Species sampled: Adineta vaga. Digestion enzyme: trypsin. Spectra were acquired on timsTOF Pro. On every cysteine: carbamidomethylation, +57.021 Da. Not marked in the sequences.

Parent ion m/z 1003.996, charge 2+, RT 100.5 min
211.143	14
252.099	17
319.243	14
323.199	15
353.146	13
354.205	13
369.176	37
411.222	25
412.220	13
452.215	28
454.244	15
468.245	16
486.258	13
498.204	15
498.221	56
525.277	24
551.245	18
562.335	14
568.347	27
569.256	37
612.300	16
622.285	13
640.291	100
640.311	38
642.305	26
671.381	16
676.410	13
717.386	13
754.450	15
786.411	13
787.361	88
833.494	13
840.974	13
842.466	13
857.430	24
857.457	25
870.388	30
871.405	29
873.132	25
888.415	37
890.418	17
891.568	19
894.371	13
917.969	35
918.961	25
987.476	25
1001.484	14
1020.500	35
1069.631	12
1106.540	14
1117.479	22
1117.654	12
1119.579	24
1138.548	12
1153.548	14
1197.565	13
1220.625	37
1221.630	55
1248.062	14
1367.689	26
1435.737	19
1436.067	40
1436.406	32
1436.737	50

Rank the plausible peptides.
N(deam)GPVEAAFTVYADFLTYK
ID confidence: 99%

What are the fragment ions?
252.099,b3-H2O+
369.176,b4+
411.222,y3+
468.245,int PVEAA
498.221,b5+
551.245,b6-H2O+
569.256,b6+
612.300,a7+
622.285,b7-H2O+
640.291,b7+
671.381,y5+
786.411,y6+
787.361,b8+
857.430,y7+
870.388,b9-H2O+
888.415,b9+
917.969,y16++
987.476,b10+
1020.500,y8+
1119.579,y9+
1220.625,y10+
1221.630,y10+ isotope
1367.689,y11+

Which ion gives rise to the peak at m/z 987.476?
The signal at m/z 987.476 corresponds to b10+, namely the first 10 residues (NGPVEAAFTV), charge 1+.

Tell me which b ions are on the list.
b4, b5, b6, b7, b8, b9 and b10.

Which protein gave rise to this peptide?
Cathepsin B-like cysteine proteinase (EDS130_LOCUS18350, A0A814LY31, Adineta ricciae), residues 249 to 266; number of other genes with the same peptide: 6.